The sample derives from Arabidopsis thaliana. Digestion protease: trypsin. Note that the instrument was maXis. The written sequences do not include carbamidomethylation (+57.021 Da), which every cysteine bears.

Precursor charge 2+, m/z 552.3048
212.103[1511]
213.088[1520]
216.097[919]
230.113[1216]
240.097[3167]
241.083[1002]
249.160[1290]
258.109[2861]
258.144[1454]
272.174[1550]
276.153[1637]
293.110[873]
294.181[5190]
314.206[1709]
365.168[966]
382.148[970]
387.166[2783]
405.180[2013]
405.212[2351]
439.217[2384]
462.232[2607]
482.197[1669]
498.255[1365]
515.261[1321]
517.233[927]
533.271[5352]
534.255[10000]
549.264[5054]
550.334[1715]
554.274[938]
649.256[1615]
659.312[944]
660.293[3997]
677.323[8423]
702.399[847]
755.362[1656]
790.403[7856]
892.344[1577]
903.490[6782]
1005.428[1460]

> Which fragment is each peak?
462.232 y4 | 549.264 y5 | 677.323 y6 | 790.403 y7 | 903.490 y8 | 314.206 b3 | 659.312 y6-H2O | 660.293 y6-NH3

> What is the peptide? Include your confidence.
* SILLQSSAER	99%

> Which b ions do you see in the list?
b3.